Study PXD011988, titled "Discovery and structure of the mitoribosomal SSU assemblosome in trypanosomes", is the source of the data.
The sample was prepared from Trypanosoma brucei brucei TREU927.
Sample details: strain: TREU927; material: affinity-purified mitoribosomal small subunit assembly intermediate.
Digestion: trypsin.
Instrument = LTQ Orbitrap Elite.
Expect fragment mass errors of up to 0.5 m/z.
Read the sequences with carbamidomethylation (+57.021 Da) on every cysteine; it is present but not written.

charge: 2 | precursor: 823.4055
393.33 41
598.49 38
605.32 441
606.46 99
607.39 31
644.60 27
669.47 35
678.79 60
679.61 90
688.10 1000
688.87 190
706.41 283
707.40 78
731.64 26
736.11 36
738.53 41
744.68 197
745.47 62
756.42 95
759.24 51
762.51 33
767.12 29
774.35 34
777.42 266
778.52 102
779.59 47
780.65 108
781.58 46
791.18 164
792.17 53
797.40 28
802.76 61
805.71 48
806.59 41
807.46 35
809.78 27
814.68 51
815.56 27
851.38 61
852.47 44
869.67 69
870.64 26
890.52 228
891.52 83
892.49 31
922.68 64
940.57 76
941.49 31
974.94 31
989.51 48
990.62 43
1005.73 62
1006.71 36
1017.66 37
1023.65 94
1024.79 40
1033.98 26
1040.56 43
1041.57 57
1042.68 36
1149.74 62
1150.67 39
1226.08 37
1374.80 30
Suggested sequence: ASLPQCVIATPDMSR
Certainty: 0.99
Theoretical neutral mass: 1644.7964 Da
Matched intensity: 63%
Bonds covered: 9 of 14
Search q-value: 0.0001
Organism: Trypanosoma brucei
Order not shown by the fragments: A1-S2, P4-Q5, P11-D12, M13-R15
Explained peaks: 393.33: y(3) | 605.32: y(5) | 606.46: y(5) iso1 | 688.10: y(12)++ | 706.41: y(6) | 707.40: y(6) iso1 | 744.68: y(13)++ | 756.42: b(7) | 777.42: y(7) | 778.52: y(7) iso1 | 869.67: b(8) | 870.64: b(8) iso1 | 890.52: y(8) | 891.52: y(8) iso1 | 940.57: b(9) | 941.49: b(9) iso1 | 989.51: y(9) | 1023.65: b(10)-H2O | 1024.79: b(10)-H2O iso1 | 1041.57: b(10) | 1042.68: b(10) iso1 | 1149.74: y(10) | 1150.67: y(10) iso1 | 1374.80: y(12)